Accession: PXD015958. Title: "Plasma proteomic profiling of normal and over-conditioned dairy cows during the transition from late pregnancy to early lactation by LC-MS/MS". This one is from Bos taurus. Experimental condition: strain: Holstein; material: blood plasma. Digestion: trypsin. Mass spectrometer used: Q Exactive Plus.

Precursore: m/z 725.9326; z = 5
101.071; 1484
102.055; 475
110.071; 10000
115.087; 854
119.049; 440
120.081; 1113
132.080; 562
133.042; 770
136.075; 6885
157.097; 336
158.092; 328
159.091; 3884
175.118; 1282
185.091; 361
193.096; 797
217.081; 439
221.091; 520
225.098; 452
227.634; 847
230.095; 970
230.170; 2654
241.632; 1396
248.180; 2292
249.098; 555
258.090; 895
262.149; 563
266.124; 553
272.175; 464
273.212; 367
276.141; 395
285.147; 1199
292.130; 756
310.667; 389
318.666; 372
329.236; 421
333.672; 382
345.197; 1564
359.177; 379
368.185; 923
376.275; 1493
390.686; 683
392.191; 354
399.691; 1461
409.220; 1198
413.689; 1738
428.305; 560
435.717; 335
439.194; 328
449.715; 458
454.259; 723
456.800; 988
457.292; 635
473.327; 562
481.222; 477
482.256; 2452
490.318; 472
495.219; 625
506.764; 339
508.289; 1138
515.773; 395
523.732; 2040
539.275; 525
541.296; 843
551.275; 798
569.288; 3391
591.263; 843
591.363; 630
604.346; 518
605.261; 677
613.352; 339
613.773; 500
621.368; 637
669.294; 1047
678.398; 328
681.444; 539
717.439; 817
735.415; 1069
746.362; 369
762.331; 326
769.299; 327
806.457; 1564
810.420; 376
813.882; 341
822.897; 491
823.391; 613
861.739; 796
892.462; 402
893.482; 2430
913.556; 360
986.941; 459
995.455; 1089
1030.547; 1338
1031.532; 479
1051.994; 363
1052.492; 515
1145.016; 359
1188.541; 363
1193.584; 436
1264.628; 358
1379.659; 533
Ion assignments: y1 (175.118); y2 (262.149); y3 (409.220); y4 (508.289); y5 (621.368); y6 (735.415); y7 (806.457); y8 (893.482); y9 (1030.547); y9^2 (515.773); y11 (1264.628); y12 (1379.659); y14^2 (822.897); y17^2 (995.455); y18^2 (1051.994); b1 (345.197); b2 (482.256); b2^2 (241.632); b3 (569.288); b3^2 (285.147); b4^2 (333.672); b5^2 (413.689); b6^2 (495.219); b7^2 (523.732); b8^2 (605.261); b9^2 (669.294); b10^2 (762.331); y1-17 (158.092); y3-17 (392.191); y5-17 (604.346); y9-18^2 (506.764); y14-18^2 (813.882); y17-17^2 (986.941); b3-18 (551.275); b3-18^2 (276.141); a2 (454.259); a3 (541.296); internal-SP-28 (157.097); internal-SP (185.091); internal-YG-28 (193.096); internal-SE (217.081); internal-YG (221.091); internal-HS (225.098); internal-PC(+57.02)-28 (230.095); internal-PC(+57.02) (258.090); internal-HQ (266.124); internal-YQ (292.130); internal-PC(+57.02)YGYQ (769.299); immonium Q (101.071); immonium E (102.055); immonium H (110.071); immonium F (120.081); immonium C(cam) (133.042); immonium Y (136.075); immonium W (159.091); cleaved tag (230.170); y14^2 13C (823.391); y18^2 13C (1052.492)
What it could be:
1) (+229.16)-DHSPC(+57.02)YGYQWLSEEHQDAYHSANLVFSR [confident]
Modified residues: a TMT 6/10/11-plex tag on the N-terminus and carbamidomethylation on C5
Calculated monoisotopic mass: 3624.6320 Da
Error: -1.5 ppm
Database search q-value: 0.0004
Organism: Bos taurus
Observed mass: 3624.627 Da
Order not shown by the fragments: S12-E14, H15-Q16, A18-Y19